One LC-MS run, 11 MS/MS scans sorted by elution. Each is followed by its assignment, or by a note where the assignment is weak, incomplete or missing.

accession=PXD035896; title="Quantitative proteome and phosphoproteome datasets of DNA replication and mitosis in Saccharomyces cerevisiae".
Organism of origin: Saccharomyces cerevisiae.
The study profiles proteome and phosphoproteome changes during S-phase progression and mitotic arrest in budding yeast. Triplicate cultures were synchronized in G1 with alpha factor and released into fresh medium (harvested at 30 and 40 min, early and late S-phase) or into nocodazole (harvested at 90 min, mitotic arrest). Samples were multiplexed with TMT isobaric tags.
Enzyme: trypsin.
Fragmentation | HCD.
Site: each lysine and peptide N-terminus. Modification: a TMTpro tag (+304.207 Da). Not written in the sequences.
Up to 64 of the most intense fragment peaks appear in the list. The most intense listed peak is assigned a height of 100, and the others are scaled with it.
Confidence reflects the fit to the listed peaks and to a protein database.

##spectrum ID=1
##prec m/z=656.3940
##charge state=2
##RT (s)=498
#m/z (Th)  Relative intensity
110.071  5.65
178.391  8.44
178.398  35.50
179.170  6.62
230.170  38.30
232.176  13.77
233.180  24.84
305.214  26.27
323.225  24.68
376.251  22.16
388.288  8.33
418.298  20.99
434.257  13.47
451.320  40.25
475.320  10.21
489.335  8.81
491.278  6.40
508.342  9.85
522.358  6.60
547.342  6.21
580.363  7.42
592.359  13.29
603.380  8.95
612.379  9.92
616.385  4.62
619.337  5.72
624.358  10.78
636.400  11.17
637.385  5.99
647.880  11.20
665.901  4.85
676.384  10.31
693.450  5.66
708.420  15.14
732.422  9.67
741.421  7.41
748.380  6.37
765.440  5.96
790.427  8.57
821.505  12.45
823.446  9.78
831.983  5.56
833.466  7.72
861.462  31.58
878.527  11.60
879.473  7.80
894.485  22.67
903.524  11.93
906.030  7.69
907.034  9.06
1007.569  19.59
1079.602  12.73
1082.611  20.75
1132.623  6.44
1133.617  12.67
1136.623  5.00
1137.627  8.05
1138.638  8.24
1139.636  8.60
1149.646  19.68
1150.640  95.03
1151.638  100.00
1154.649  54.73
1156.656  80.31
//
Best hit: not identified

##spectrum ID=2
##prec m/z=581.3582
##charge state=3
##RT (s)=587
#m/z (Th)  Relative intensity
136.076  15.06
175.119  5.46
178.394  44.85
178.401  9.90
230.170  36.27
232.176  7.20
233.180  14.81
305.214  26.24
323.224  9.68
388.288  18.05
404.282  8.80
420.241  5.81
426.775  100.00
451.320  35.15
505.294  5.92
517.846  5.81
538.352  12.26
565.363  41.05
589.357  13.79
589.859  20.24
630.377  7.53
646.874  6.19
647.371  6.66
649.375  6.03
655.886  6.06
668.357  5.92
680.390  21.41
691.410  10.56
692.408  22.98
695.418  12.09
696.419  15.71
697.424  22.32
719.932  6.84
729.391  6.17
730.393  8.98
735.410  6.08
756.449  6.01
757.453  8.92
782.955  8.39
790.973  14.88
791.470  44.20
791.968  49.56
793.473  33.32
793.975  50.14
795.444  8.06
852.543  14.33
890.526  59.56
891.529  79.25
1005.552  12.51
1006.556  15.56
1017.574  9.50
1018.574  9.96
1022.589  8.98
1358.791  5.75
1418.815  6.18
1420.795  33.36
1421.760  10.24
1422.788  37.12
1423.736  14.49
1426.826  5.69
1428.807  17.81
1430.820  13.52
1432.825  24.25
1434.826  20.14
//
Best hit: KDPIDNK
Est. probability: 0.98
Peak labels: 305.214 -> intact tag; 426.775 -> b2^2; 451.320 -> y1; 565.363 -> y2; 589.357 -> b5^2; 680.390 -> y3; 793.473 -> y4; 852.543 -> b2; 890.526 -> y5; 1005.552 -> y6; 1006.556 -> y6 isotope

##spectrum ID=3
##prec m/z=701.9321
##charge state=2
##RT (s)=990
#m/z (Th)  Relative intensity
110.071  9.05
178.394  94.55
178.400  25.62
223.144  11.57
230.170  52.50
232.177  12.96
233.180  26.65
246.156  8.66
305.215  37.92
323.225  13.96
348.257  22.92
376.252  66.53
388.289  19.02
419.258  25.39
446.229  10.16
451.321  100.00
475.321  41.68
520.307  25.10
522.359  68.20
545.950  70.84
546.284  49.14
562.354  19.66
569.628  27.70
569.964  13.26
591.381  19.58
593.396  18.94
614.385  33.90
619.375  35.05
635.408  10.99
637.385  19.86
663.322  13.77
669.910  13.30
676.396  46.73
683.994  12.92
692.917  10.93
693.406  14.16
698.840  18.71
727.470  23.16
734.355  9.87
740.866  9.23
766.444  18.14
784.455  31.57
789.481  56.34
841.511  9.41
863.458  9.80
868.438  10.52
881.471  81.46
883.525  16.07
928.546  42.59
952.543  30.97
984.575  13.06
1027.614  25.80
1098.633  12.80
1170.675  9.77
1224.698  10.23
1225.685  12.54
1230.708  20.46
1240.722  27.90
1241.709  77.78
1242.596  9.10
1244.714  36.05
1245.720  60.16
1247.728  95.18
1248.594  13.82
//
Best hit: AVSNLYK
Est. probability: 0.95
Peak labels: 305.215 -> intact tag; 348.257 -> a1; 376.252 -> b1; 451.321 -> y1; 475.321 -> b2; 562.354 -> b3; 614.385 -> y2; 676.396 -> b4; 727.470 -> y3; 789.481 -> b5; 841.511 -> y4; 928.546 -> y5; 952.543 -> b6; 1027.614 -> y6

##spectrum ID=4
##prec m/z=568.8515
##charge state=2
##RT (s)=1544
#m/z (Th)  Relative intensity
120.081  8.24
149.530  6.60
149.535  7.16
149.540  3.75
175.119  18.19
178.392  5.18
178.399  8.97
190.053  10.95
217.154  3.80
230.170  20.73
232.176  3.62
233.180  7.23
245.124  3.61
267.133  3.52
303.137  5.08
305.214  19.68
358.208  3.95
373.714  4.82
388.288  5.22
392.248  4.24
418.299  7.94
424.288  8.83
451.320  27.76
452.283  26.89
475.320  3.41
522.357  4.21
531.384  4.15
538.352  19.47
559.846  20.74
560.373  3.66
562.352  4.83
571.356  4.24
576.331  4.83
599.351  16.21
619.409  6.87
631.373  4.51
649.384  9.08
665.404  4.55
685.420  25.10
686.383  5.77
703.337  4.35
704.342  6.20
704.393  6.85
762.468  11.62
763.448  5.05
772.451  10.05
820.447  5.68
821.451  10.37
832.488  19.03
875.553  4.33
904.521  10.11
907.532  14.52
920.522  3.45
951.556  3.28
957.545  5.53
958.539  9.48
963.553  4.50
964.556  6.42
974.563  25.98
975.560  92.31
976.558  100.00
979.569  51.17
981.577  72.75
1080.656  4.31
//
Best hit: SVASLLSR
Est. probability: 0.85
Peak labels: 175.119 -> y1; 245.124 -> y2-NH3; 305.214 -> intact tag; 358.208 -> y3-NH3; 392.248 -> b1; 559.846 -> precursor-H2O^2; 562.352 -> b3; 631.373 -> b4-H2O; 649.384 -> b4; 762.468 -> b5; 875.553 -> b6

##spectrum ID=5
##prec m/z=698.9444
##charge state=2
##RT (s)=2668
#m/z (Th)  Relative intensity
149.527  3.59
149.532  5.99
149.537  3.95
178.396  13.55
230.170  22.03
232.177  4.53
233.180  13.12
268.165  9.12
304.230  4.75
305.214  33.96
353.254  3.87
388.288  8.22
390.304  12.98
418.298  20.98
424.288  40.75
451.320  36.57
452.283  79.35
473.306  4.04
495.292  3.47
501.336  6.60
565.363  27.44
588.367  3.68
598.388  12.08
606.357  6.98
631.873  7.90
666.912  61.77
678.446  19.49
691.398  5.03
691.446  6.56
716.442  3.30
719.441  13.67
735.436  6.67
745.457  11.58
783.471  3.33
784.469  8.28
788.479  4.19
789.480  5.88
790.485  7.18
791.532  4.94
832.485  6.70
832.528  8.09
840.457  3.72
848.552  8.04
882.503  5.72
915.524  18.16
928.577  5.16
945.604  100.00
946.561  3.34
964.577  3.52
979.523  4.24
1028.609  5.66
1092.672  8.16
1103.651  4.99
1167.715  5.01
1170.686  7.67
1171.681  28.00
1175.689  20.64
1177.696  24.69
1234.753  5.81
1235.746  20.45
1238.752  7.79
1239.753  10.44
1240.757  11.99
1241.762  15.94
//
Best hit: FPGLLNK
Est. probability: 0.90
Peak labels: 268.165 -> int. PGL; 305.214 -> intact tag; 424.288 -> a1; 451.320 -> y1; 452.283 -> b1; 473.306 -> y6^2; 495.292 -> int. PGLLN; 565.363 -> y2; 606.357 -> b3; 678.446 -> y3; 691.446 -> a4; 719.441 -> b4; 791.532 -> y4; 832.528 -> b5; 848.552 -> y5; 928.577 -> y6-NH3; 945.604 -> y6; 946.561 -> b6

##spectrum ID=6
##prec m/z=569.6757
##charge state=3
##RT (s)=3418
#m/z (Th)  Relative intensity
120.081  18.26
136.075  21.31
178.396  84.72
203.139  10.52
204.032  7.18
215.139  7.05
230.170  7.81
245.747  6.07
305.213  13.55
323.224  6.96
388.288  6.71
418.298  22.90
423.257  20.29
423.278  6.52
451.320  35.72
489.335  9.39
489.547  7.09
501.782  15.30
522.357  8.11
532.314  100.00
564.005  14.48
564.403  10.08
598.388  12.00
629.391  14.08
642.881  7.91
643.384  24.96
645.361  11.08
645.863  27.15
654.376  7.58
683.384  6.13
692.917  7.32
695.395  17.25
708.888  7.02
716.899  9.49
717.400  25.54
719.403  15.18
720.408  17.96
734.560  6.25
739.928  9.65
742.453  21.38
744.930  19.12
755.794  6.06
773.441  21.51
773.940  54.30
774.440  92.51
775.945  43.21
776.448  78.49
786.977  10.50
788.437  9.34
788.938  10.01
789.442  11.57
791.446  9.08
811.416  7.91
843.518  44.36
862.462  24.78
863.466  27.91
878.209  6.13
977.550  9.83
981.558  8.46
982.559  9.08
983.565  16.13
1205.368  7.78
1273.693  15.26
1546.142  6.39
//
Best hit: no confident match

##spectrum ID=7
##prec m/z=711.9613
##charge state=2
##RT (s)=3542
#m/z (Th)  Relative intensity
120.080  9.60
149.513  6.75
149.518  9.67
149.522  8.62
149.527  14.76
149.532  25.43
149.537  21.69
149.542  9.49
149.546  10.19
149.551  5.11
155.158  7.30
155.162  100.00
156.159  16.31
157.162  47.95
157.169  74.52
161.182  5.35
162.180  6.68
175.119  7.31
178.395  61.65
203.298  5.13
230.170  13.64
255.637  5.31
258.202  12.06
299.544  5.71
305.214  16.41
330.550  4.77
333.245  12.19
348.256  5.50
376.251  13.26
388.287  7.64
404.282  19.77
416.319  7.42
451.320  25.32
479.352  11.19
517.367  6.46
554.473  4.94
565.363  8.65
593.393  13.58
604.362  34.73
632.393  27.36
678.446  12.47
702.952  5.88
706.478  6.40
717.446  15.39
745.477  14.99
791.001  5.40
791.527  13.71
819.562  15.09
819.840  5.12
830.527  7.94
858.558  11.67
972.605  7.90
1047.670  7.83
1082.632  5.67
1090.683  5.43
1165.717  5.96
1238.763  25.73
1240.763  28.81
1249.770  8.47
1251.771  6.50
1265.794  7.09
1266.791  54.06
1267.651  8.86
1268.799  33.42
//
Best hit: VDILLNK
Est. probability: 0.70
Peak labels: 305.214 -> intact tag; 404.282 -> b1; 451.320 -> y1; 565.363 -> y2; 632.393 -> b3; 678.446 -> y3; 702.952 -> precursor-H2O^2; 745.477 -> b4; 791.527 -> y4; 858.558 -> b5; 972.605 -> b6

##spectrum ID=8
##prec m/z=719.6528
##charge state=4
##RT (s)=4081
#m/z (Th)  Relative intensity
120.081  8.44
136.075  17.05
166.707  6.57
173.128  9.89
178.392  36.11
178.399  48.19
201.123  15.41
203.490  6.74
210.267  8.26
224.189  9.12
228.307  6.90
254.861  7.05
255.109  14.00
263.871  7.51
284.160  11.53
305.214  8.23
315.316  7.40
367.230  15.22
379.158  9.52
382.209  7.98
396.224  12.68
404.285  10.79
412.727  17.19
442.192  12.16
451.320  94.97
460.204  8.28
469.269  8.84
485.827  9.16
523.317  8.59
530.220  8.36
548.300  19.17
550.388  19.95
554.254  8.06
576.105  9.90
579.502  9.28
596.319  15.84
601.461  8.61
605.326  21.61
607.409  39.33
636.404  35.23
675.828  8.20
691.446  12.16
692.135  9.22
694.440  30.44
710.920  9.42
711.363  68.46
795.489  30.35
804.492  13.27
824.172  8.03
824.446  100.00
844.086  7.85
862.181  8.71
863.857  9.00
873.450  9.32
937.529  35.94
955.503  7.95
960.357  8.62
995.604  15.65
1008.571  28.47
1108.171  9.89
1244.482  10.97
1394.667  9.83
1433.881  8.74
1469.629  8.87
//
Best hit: QDYLLANSIGSDVTVTVTSGVK
Est. probability: 0.99
Peak labels: 136.075 -> imm. Y; 173.128 -> int. SI-CO; 201.123 -> int. SI; 305.214 -> intact tag; 451.320 -> y1; 548.300 -> b2; 550.388 -> y2; 607.409 -> y3; 694.440 -> y4; 711.363 -> b3; 795.489 -> y5; 824.446 -> b4; 937.529 -> b5; 995.604 -> y7; 1008.571 -> b6

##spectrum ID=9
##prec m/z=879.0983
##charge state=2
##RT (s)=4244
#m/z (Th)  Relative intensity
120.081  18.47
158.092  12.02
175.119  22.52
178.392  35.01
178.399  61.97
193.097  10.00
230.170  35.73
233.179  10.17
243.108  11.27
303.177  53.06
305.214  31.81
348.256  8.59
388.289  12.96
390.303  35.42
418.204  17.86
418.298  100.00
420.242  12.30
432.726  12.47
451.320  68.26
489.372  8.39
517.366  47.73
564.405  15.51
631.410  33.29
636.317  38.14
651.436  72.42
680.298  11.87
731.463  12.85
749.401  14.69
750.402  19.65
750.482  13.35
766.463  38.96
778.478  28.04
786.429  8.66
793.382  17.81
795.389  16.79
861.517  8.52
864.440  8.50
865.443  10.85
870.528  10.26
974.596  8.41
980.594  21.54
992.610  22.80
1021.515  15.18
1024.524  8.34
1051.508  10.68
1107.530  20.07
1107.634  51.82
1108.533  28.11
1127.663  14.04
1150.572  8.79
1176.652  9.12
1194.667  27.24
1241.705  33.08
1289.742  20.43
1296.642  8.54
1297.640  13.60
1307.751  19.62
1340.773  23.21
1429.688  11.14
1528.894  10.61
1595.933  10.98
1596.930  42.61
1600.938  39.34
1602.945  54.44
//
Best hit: not identified

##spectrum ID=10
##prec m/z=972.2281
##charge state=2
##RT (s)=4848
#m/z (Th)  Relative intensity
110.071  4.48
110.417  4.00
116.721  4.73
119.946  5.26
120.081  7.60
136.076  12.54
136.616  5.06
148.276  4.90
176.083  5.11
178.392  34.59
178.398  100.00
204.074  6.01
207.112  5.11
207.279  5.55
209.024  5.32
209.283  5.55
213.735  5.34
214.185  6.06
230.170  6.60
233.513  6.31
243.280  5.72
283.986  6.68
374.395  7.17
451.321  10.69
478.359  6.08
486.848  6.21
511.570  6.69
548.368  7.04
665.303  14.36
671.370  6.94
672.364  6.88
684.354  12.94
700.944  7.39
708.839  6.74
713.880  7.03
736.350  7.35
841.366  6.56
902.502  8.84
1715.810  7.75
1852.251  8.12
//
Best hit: unknown

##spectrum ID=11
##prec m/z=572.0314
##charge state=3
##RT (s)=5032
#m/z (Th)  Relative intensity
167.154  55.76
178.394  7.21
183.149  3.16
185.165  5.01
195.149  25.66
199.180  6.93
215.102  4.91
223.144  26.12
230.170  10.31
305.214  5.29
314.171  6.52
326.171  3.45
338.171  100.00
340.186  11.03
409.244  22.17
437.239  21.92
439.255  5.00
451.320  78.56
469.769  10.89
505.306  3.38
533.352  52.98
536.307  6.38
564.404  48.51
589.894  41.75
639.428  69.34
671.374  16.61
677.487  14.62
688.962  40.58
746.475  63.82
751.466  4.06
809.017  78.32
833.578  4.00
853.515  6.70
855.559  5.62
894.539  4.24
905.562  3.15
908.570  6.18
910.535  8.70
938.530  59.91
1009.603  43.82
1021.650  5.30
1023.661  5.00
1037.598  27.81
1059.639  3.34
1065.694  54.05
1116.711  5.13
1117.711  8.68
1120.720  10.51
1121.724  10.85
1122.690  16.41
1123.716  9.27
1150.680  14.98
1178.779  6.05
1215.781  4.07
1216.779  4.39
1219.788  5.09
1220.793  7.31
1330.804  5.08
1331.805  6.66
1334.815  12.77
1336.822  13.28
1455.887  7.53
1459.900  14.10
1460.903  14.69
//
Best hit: no reliable match